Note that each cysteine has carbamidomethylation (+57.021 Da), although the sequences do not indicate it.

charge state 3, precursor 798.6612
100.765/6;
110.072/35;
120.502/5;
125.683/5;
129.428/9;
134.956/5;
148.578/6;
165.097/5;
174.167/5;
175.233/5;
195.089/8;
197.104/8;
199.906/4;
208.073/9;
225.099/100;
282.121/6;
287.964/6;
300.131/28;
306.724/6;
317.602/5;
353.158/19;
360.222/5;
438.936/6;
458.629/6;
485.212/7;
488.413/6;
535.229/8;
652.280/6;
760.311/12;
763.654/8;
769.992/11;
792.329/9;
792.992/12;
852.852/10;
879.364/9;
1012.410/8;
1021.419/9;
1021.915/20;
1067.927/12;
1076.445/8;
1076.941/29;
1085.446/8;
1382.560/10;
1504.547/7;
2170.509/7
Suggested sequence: SHQSSYGQHGSGSSQSSGYGQHGS (90%)
Formula: C95H136N34O40; Monoisotopic mass: 2392.9653 Da; Protein's organism: Homo sapiens; Observed mass: 2392.962 Da; Termini: one end was not made by the enzyme; Residues whose order the peaks leave open: S1-H2, S4-Y6, G7-Q8, S11-Q15, S17-Y19, G20-Q21, H22-S24
Labelled peaks: 300.13 [y3], 485.21 [y5], 792.33 [y8], 879.36 [y9], 1382.56 [y15], 760.31 [y16 2+], 852.85 [y18 2+], 1021.42 [y21 2+], 1085.45 [y22 2+], 225.10 [b2], 353.16 [b3], 535.23 [b10 2+], 282.12 [y3-H2O], 1076.45 [y11-H2O], 1076.94 [y22-NH3 2+], 197.10 [a2], 792.99 [precursor-NH3 3+], 195.09 [int(HG)], 110.07 [Imm-H], 1021.92 [y21 2+ isotope]

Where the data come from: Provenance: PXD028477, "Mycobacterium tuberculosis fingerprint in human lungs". Species in the dataset: Homo sapiens and Mycobacterium tuberculosis H37Rv. Proteolytic enzyme: trypsin. The mass spectrometer was Q Exactive HF-X.